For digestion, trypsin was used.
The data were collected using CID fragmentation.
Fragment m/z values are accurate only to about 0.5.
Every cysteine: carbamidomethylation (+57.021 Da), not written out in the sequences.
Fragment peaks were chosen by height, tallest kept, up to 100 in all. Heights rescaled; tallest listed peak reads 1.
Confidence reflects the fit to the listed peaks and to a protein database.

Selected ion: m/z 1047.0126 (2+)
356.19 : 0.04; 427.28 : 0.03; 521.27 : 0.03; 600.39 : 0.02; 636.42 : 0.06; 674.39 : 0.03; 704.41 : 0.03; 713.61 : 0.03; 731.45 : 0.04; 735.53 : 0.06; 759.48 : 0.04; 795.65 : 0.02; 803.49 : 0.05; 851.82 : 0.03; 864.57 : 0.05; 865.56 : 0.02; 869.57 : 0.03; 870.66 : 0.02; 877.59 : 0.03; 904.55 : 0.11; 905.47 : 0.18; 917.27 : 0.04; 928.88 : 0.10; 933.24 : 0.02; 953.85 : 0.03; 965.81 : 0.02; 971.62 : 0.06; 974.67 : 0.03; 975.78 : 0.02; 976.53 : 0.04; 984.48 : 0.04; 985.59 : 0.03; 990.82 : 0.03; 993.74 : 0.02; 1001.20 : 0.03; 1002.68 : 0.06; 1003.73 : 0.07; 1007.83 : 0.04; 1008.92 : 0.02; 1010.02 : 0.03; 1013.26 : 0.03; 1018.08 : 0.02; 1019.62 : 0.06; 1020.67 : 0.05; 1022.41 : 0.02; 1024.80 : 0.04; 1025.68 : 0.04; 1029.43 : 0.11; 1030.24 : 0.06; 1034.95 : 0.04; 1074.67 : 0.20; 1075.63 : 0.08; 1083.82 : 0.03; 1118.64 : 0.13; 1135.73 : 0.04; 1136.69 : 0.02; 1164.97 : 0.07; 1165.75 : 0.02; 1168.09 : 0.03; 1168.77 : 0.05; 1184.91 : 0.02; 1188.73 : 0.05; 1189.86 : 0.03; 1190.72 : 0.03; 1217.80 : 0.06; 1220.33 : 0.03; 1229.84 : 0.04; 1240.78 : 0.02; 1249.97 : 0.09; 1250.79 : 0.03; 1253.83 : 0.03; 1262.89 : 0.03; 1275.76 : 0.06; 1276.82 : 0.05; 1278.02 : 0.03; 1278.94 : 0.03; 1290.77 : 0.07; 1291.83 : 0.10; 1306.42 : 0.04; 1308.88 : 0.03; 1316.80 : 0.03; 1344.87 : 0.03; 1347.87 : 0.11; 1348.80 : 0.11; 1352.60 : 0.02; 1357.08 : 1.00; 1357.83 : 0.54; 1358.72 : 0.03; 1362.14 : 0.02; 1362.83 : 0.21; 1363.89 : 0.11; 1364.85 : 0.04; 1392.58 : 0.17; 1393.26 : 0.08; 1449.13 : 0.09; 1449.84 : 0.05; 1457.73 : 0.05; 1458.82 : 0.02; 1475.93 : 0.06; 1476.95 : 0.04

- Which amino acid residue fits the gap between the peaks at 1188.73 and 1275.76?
  The observed gap, 87.03, agrees with the residue mass of serine (S), 87.03.

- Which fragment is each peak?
  - y12, 1362.83
- y9, 1074.67
- b8, 905.47
- y12 isotope, 1363.89
- y9 isotope, 1075.63
- y6, 735.53
- b9, 1019.62
- y5, 636.42
- y13, 1475.93
- y11, 1275.76
- y10, 1188.73
- b13, 1457.73
- y7, 864.57
- y11 isotope, 1276.82
- b9 isotope, 1020.67
- y13 isotope, 1476.95
- b6, 731.45
- a8, 877.59
- b12, 1358.72
- y10 isotope, 1189.86
- y12-H2O, 1344.87
- y7 isotope, 865.56
- b5-H2O, 600.39

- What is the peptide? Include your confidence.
  TQSDWISSNPIEVDNFIK (0.99)

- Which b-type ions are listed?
  b6, b8, b9, b12 and b13.